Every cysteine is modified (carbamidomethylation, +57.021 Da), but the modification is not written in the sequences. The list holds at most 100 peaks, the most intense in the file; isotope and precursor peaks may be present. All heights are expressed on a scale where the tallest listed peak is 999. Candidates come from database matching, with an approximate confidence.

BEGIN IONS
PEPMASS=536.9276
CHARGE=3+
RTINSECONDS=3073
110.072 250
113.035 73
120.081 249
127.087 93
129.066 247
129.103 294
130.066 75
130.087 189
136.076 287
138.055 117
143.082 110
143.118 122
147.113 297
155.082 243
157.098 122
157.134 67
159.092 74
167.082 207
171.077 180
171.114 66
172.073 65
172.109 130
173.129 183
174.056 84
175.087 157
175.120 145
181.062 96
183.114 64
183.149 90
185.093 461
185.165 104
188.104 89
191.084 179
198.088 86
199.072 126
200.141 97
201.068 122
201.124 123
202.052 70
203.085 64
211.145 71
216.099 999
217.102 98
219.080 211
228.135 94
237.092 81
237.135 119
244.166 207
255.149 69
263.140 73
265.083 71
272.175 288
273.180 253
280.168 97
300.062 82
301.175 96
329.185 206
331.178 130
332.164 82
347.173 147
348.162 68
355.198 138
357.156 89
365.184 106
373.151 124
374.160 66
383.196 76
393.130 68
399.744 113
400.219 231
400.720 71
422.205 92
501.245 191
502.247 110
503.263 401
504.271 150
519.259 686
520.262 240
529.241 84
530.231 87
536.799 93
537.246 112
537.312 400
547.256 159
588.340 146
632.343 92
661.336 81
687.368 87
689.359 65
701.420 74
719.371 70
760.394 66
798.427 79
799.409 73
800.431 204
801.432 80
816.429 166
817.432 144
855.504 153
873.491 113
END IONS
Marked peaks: no assignments
What it could be: no confident match
Measured neutral mass: 1607.761 Da

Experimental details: Taxonomy: Homo sapiens. Peptides were generated by digestion with trypsin. Recorded with HCD fragmentation (instrument: Q Exactive).